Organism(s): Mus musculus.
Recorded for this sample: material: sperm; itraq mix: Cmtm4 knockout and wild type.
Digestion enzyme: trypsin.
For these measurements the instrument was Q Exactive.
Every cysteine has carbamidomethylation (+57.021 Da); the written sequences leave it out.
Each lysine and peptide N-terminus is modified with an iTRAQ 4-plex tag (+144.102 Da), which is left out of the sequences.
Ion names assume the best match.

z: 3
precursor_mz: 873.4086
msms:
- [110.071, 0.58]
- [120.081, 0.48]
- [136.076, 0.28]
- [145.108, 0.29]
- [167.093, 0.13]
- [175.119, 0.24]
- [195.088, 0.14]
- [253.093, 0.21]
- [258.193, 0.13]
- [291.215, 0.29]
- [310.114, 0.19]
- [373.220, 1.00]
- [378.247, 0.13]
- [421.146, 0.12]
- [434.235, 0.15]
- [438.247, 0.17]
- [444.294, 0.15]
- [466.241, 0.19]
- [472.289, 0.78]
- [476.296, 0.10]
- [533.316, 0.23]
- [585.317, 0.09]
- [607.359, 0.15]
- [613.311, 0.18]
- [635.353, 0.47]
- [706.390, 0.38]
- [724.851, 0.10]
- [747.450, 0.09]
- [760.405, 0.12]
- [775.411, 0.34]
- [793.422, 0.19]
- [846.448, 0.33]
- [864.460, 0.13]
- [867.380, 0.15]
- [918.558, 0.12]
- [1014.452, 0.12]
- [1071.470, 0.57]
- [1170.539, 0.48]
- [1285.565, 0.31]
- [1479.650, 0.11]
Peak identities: 175.12 y1+, 434.24 y4+, 867.38 y7+, 1014.45 y8+, 1071.47 y9+, 1170.54 y10+, 1285.57 y11+, 1479.65 y13+, 258.19 b1+, 373.22 b2+, 472.29 b3+, 635.35 b4+, 706.39 b5+, 793.42 b6+, 864.46 b7+, 724.85 b12++, 775.41 b6-H2O+, 846.45 b7-H2O+, 444.29 a3+, 607.36 a4+, 167.09 internal-GH-CO, 195.09 internal-GH, 253.09 internal-HD, 310.11 internal-GHD, 110.07 Imm-H, 120.08 Imm-F, 136.08 Imm-Y, 145.11 tag ion
First choice: LDVYASAFQGHDVGFCCLGTTR, probability 99%
Mods: only the fixed ones; Calculated mass: 2617.2175 Da; Share of listed intensity explained: 83%; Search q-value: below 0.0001; Protein: Protein HTATIP2 (Htatip2, Q9Z2G9); Precursor neutral mass: 2617.204 Da